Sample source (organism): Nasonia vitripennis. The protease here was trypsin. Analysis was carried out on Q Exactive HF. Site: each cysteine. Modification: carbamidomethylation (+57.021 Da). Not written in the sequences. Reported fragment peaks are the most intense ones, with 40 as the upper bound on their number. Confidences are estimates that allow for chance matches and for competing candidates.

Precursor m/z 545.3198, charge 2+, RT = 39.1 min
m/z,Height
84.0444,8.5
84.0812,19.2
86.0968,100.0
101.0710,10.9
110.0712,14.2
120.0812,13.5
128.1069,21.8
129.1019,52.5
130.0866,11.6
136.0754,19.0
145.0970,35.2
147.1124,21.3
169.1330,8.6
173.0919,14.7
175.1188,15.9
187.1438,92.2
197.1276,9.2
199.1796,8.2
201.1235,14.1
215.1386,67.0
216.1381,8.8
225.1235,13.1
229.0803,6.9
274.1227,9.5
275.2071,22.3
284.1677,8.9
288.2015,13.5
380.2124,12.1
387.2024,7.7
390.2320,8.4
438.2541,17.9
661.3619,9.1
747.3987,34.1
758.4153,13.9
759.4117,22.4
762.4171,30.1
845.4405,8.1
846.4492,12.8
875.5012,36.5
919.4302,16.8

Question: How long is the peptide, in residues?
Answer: Number of residues: 9.

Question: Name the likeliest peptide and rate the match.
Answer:
1. TLICLVDKK - secure, 99%

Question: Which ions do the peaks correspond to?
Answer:
147.11 y1
275.21 y2
390.23 y3
762.42 y6
875.50 y7
438.25 y7++
215.14 b2
129.10 y1-H2O
130.09 y1-NH3
197.13 b2-H2O
187.14 a2
274.12 int IC
387.20 int LIC
84.08 imm. K-NH3
86.10 imm. L/I

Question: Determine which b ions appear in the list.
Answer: b2.

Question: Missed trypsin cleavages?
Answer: missed=1; after K8.

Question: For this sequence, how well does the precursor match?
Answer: Compared with the calculated m/z (545.3205), the error amounts to -1.2 ppm.